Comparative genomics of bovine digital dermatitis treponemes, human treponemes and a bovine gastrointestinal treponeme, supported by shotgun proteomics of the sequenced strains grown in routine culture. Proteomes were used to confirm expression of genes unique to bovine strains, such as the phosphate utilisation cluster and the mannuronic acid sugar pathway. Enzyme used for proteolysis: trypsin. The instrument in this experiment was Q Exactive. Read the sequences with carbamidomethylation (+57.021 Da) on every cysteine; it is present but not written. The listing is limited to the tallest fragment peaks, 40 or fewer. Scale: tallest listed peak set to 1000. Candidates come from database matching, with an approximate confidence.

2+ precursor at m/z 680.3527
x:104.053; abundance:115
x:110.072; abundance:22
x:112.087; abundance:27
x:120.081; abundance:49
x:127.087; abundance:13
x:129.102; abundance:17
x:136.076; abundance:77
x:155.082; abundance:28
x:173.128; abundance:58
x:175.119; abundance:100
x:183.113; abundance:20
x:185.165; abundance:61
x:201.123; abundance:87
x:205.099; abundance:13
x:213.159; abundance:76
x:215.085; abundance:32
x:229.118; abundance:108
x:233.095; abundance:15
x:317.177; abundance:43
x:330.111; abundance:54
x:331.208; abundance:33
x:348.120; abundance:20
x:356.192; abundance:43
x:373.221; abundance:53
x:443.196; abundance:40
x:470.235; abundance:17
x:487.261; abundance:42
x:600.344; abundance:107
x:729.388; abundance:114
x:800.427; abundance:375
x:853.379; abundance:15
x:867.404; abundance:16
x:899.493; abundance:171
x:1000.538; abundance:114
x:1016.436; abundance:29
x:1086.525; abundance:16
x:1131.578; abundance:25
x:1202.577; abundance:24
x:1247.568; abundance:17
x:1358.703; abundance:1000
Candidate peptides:
  LDMTVAEINPTR: firm
Elemental formula: C57H98N16O20S
Calculated mass: 1358.6864 Da
Mass error: +3.3 ppm
Matched intensity: 51%
Bonds covered: 9 of 11
Protein: Uncharacterized protein (TPE_1930, S6A8T8)
Protein positions: 252-263
Identified fragments:
175.12 → y(1)
373.22 → y(3)
487.26 → y(4)
600.34 → y(5)
729.39 → y(6)
800.43 → y(7)
899.49 → y(8)
1000.54 → y(9)
1131.58 → y(10)
229.12 → b(2)
356.19 → y(3)-NH3
470.24 → y(4)-NH3
443.20 → b(4)-H2O
201.12 → a(2)
205.10 → internal MT-CO
215.09 → internal MT-H2O
233.10 → internal MT
330.11 → internal DMT-H2O
348.12 → internal DMT
104.05 → M immonium
112.09 → R-NH3 immonium